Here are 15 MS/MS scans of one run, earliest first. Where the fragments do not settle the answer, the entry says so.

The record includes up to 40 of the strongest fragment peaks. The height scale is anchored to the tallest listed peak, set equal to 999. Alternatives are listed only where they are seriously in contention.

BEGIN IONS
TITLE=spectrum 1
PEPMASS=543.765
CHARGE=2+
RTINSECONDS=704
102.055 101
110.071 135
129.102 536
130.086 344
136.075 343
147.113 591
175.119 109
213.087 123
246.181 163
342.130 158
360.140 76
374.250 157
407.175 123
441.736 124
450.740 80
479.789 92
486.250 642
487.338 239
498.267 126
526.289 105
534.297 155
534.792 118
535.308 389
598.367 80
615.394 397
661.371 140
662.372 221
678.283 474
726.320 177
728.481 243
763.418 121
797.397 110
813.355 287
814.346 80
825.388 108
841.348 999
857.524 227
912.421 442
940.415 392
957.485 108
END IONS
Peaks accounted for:
b7+ 841.35
y8++ 486.25
y1+ 147.11
y1-H2O+ 129.10
b6+ 678.28
a8+ 912.42
b8+ 940.42
y1-NH3+ 130.09
imm Y 136.08
a7+ 813.36
y2+ 246.18
Peptide call: DYRDGAYVK
Posterior probability: 99%
Further peaks fit a co-eluting peptide: ETELQIARK [z=2] - b3+ 360.14, y3+ 374.25, y4+ 487.34, y5+ 615.39, y6+ 728.48, y7+ 857.52

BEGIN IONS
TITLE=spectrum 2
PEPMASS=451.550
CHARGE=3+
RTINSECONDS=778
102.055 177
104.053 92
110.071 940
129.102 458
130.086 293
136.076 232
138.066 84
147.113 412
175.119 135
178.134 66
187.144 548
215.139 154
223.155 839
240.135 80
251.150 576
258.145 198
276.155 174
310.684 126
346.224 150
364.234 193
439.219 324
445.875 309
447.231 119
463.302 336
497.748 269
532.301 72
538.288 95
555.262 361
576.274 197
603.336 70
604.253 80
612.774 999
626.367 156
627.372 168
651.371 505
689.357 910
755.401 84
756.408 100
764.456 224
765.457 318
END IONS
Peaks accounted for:
y10++ 612.77
y9++ 555.26
parent-NH3+++ 445.88
y8++ 497.75
imm E 102.06
y1+ 175.12
y5++ 310.68
imm M 104.05
y4-NH3+ 532.30
y5-NH3+ 603.34
Peptide call: KDDNMEAFARR
Posterior probability: 99%

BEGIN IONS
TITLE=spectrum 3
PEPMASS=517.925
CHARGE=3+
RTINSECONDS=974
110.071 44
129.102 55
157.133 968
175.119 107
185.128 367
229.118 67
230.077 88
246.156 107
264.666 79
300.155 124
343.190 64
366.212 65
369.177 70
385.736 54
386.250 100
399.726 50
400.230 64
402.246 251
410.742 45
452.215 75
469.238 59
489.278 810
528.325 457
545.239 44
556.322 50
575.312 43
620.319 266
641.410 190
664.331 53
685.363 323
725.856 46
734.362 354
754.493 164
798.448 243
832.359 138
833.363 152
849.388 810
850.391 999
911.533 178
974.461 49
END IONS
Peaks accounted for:
y1-H2O+ 129.10
y6+ 664.33
y14++ 725.86
imm H 110.07
Peptide call: TGDAHLGHVFTDGPK
Posterior probability: 60%
Not ruled out: something else, probability 40%
Further peaks fit a co-eluting peptide: ALDNMSGVAR [z=2] - y1+ 175.12, b2+ 185.13, y2+ 246.16, b3+ 300.16, y4+ 402.25, y5+ 489.28, b5+ 545.24, y6+ 620.32, y7+ 734.36, y8+ 849.39

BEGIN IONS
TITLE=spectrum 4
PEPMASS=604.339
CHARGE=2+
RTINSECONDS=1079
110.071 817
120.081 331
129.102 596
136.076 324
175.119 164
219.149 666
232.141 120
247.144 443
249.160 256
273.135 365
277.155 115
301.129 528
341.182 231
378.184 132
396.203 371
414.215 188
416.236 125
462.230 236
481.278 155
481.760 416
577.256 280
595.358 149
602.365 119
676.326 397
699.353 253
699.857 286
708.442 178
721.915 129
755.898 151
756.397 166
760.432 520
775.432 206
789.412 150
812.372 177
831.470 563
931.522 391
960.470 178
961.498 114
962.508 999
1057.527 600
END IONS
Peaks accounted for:
y1-H2O+ 129.10
y8+ 931.52
imm Y 136.08
a2+ 249.16
y6+ 775.43
b2+ 277.16
Peptide call: IYGVTEERLK
Posterior probability: 60%
Not ruled out: something else, probability 40%
Further peaks fit a co-eluting peptide: HYLPDKPGNIVDTEGR [z=3] - y1+ 175.12, y2+ 232.14, b2+ 301.13, b3+ 414.22, y4+ 462.23, y5+ 577.26, y6+ 676.33, y7+ 789.41, y9+ 960.47, y10+ 1057.53

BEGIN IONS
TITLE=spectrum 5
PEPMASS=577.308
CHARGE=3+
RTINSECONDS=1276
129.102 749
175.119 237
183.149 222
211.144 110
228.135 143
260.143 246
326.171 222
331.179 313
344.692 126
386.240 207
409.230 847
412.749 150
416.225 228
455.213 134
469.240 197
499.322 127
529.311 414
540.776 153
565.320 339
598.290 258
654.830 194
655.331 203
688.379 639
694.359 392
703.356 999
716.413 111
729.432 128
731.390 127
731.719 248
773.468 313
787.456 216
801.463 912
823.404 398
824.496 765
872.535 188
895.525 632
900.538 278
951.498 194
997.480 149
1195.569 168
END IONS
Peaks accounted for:
y5+ 529.31
y1+ 175.12
y4+ 416.23
y7+ 729.43
Peptide call: NKVDSVTGEASIISPGR
Posterior probability: 90%
Further peaks fit a co-eluting peptide: IASRPYIVPLDEKEEGVPHR [z=4] - y3+ 409.23, y5+ 565.32, b6+ 688.38, y6+ 694.36, b7+ 801.46, y7+ 823.40, y8+ 951.50, y10+ 1195.57

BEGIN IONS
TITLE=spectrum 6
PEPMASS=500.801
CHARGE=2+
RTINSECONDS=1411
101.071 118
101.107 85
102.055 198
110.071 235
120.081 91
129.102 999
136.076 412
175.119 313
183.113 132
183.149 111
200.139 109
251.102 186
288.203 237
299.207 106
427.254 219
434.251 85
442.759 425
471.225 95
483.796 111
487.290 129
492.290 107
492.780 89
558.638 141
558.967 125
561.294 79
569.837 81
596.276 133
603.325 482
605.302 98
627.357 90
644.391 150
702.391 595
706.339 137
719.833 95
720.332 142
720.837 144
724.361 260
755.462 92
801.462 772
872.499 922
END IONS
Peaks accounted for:
y7+ 872.50
y6+ 801.46
y5+ 702.39
y4+ 603.33
y1+ 175.12
y2+ 288.20
imm E 102.06
b2-NH3+ 183.11
b2+ 200.14
parent-NH3++ 492.29
b3+ 299.21
a1+ 101.11
Peptide call: KAVVWELR
Posterior probability: 99%

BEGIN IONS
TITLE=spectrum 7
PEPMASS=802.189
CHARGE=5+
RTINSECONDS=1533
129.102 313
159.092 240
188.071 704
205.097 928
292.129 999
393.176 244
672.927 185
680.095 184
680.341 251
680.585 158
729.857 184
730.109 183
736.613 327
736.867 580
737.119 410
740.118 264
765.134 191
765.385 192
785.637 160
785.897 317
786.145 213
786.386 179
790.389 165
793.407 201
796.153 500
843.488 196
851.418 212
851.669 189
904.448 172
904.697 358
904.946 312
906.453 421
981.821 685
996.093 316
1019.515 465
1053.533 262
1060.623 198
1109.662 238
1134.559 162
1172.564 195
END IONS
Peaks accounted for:
y2+ 292.13
y1+ 205.10
b28+++ 981.82
b29+++ 1019.52
b26+++ 906.45
y3+ 393.18
imm W 159.09
b8+ 843.49
b33+++ 1172.56
b32+++ 1134.56
Peptide call: MVTKNVAVYSTGKDKQGSTADGHINNPELTEDNVTSW
Posterior probability: 90%

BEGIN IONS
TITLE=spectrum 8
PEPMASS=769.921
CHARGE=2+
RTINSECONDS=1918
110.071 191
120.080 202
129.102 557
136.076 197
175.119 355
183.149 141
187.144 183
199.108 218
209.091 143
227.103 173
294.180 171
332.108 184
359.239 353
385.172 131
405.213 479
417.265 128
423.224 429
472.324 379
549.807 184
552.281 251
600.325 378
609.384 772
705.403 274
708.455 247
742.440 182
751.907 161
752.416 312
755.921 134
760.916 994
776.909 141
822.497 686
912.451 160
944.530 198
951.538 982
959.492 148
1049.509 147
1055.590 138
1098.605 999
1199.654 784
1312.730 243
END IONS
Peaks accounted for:
y9+ 1098.61
parent-H2O++ 760.92
y8+ 951.54
y10+ 1199.65
y5+ 609.38
y7+ 822.50
b4-H2O+ 423.22
y4+ 472.32
y10++ 600.33
y1+ 175.12
y3+ 359.24
y12++ 705.40
y6+ 708.46
y11+ 1312.73
a2+ 199.11
imm F 120.08
imm H 110.07
y9++ 549.81
b2+ 227.10
b8-H2O+ 912.45
b9-H2O+ 1049.51
b2-H2O+ 209.09
Peptide call: EPLTFENVHLAIR
Posterior probability: 99%

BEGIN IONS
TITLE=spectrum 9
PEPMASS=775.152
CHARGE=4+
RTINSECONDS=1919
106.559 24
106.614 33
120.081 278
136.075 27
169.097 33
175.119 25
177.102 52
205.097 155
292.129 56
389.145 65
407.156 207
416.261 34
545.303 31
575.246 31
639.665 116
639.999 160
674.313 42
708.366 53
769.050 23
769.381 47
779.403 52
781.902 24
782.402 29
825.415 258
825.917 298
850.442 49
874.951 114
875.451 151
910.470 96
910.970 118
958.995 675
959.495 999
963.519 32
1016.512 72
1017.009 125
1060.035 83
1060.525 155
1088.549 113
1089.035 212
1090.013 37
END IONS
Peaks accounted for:
imm Y 136.08
y1+ 175.12
Peptide call: IYGSPIEVKKVSVEELPEEYSGSMTLGR
Posterior probability: 60%
Not ruled out: something else, probability 40%
Further peaks fit a co-eluting peptide: FGSDPAVSQERADIAAYEAAVR [z=3] - b2+ 205.10, b3+ 292.13, b4+ 407.16, y4+ 416.26, y5+ 545.30, b6+ 575.25, b7+ 674.31, y6+ 708.37, y7+ 779.40, y8+ 850.44, y9+ 963.52

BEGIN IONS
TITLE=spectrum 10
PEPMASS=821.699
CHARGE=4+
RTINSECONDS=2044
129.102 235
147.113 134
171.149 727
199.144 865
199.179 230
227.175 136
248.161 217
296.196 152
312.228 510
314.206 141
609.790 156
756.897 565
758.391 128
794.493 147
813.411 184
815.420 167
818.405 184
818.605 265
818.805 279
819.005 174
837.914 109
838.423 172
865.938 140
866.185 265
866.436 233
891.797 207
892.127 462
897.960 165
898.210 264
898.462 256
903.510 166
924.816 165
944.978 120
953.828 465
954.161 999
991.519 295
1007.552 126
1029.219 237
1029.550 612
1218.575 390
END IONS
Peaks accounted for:
y26+++ iso1 954.16
b2+ 199.14
a2+ 171.15
y28+++ iso1 1029.55
y14++ 756.90
b3+ 312.23
y26+++ 953.83
y24+++ iso1 892.13
y27+++ 991.52
y28+++ 1029.22
y1-H2O+ 129.10
int. LL-CO 199.18
y2+ 248.16
y24+++ 891.80
y15++ 838.42
y9+ 903.51
y25+++ 924.82
int. LLS-H2O 296.20
int. LLS 314.21
int. LL 227.18
y1+ 147.11
y18++ 1007.55
Peptide call: VVLLSVTEGEDKPLKYPPMFHSADVALVTK
Posterior probability: 90%

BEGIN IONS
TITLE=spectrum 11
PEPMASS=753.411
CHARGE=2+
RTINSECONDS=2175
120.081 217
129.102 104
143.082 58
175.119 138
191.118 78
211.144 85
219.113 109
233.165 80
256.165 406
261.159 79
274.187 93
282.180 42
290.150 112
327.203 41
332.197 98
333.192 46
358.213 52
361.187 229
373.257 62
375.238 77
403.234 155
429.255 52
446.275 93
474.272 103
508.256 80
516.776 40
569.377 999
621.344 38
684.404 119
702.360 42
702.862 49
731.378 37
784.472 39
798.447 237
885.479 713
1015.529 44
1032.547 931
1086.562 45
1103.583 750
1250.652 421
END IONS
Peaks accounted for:
y5+ 569.38
y9+ 1032.55
y10+ 1103.58
y8+ 885.48
y11+ 1250.65
b3+ 256.17
y7+ 798.45
imm F 120.08
b4+ 403.23
y1+ 175.12
y6+ 684.40
int. FA 219.11
b5+ 474.27
int. AIF 332.20
y2+ 274.19
a5+ 446.28
int. IF-CO 233.17
int. IF 261.16
int. FA-CO 191.12
a4+ 375.24
y3+ 373.26
b2+ 143.08
y10-NH3+ 1086.56
y9-NH3+ 1015.53
y9++ 516.78
b6+ 621.34
Peptide call: AAIFAFSNDPVVVR
Posterior probability: 99%

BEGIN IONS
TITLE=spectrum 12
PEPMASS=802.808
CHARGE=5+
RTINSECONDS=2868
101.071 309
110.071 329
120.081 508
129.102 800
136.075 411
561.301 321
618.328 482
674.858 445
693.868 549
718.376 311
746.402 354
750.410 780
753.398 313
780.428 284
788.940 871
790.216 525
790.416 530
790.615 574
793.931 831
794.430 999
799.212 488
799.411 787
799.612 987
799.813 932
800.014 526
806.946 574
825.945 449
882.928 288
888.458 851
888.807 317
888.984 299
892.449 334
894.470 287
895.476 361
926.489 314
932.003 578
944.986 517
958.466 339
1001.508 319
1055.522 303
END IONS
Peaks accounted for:
parent-NH3^5 iso1 799.61
parent-NH3^5 iso2 799.81
y1-H2O+ 129.10
parent-NH3^5 799.41
parent-NH3^5 iso3 800.01
imm F 120.08
parent-H2O^5 799.21
b10++ 618.33
y15++ 825.95
b11++ 674.86
imm H 110.07
b9++ 561.30
y27+++ 1001.51
b16++ 926.49
b12++ 718.38
b18++ 1055.52
y16++ 894.47
Peptide call: M(+15.99)NHPRKDLLNISSLTDEEIHTLLDSAGPMKELFTK
Posterior probability: 90%

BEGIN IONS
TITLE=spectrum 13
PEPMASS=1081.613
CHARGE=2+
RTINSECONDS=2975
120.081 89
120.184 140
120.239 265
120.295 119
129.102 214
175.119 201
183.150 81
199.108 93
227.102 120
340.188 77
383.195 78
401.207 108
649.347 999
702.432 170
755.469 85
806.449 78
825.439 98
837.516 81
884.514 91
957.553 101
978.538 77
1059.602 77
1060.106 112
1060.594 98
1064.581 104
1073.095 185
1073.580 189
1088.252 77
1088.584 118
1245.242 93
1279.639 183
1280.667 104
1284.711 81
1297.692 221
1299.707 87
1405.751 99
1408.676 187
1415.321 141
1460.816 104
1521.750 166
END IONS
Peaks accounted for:
y1+ 175.12
parent-NH3++ 1073.10
y6+ 702.43
b13+ 1460.82
imm F 120.08
y11-NH3+ 1284.71
Peptide call: LLMFVTGVTNIRDVLPFAR
Posterior probability: 60%
Not ruled out: something else, probability 40%

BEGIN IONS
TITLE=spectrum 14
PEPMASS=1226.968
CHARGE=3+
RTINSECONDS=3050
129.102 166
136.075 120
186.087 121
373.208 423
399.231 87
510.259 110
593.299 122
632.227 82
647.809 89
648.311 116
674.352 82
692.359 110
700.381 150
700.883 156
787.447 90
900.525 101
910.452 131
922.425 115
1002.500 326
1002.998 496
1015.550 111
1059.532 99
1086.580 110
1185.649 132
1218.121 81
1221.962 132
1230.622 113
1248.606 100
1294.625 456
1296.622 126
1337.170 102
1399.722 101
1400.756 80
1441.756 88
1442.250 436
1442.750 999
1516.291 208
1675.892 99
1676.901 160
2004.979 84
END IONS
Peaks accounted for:
y19++ iso1 1003.00
y12+ 1294.63
y3+ 373.21
y19++ 1002.50
y1-H2O+ 129.10
b15+ iso1 1676.90
b13++ iso1 700.88
b13++ 700.38
b11+ 1185.65
y17++ 910.45
imm Y 136.08
y12++ iso1 648.31
b9+ 1015.55
b10+ 1086.58
b5-NH3+ 510.26
b25-NH3++ 1337.17
b13+ 1399.72
b8+ 900.53
b15+ 1675.89
b7+ 787.45
y12++ 647.81
b4+ 399.23
b6+ 674.35
Peptide call: NKGVQFLLDAVVDYLPSPVETVPAHAESTLDPEK
Posterior probability: 90%

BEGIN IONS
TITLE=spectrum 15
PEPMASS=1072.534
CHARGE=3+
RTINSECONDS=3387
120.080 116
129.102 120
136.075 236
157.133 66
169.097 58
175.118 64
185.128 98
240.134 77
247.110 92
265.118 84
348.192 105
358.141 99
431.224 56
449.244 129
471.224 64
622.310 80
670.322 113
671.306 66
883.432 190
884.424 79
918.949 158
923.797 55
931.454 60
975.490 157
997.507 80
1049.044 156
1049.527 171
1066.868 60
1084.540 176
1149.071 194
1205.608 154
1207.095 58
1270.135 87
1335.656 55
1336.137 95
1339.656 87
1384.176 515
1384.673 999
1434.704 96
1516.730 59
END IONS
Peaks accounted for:
y25++ iso1 1384.67
y25++ 1384.18
imm Y 136.08
y21++ 1149.07
y16++ 883.43
y20++ 1084.54
y17++ 918.95
y18++ 975.49
y19++ 1049.04
y22++ 1205.61
b4+ 449.24
imm F 120.08
y12++ 670.32
b3+ 348.19
int. PME 358.14
b2+ 185.13
y26++ 1434.70
int. YT-H2O 247.11
y12+ 1339.66
y23++ 1270.14
int. YT 265.12
y5+ 622.31
y8+ 997.51
a2+ 157.13
int. PMELEA 671.31
y1+ 175.12
int. PMEL 471.22
parent-NH3+++ 1066.87
int. AP 169.10
b4-H2O+ 431.22
y24++ 1335.66
Peptide call: LAYTPMELEAFLAPLTDAGVDIFDCSTRR
Posterior probability: 99%

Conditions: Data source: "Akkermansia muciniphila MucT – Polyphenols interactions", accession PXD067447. Sampled organism(s): Akkermansia muciniphila ATCC BAA-835. The sample: strain: MucT (ATCC BAA-835); material: cells; medium: basal medium; treatment: vehicle control; time: 12 h. The digest was prepared with trypsin. Recorded with HCD fragmentation (instrument: Orbitrap Exploris 480).